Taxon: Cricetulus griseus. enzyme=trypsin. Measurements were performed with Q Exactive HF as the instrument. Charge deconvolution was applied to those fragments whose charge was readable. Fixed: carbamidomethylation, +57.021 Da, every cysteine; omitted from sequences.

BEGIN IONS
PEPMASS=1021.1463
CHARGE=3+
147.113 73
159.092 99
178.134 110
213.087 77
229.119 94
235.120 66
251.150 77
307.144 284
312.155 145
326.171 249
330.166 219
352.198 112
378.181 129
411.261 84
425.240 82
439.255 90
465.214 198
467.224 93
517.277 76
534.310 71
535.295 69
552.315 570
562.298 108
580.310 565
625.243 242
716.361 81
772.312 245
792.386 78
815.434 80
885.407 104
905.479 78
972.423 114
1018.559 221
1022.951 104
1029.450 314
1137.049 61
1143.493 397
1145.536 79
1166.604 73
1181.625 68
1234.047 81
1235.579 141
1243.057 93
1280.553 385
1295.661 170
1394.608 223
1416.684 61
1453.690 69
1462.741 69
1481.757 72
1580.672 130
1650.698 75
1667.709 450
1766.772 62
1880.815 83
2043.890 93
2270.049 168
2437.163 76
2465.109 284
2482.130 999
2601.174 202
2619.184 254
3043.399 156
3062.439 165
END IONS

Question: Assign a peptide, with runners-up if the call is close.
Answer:
  LDTLHPDLIYNVSWNHNGSLFCSACK 99%

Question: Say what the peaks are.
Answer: y21 2482.13; a5 552.32; b5 580.31; y14 1667.71; y10 1143.49; y11 1280.55; y9 1029.45; y2 307.14; y21-NH3 2465.11; y22 2619.18; internal PDL 326.17; y6 772.31; y5 625.24; y12 1394.61; b9 1018.56; b3 330.17; y22-H2O 2601.17; y4 465.21; b11 1295.66; y19 2270.05; b3-H2O 312.16; y13 1580.67; y3 378.18; y8 972.42; internal TLH 352.20; b5-H2O 562.30; imm W 159.09; b2 229.12; internal DTLH 467.22; y17 2043.89; internal PDLI 439.26; y16 1880.82; b4-H2O 425.24; internal PDLIYN 716.36; b7 792.39; b8 905.48; internal LH 251.15; internal PD 213.09; y1 147.11; b13 1481.76; b10 1181.63; internal HP 235.12; y15 1766.77; b20-NH3²⁺ 1137.05

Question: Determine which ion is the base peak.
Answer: The peak at m/z 2482.130 comes from y21, that is, the last 21 residues (PDLIYNVSWNHNGSLFCSACK), charge 1+.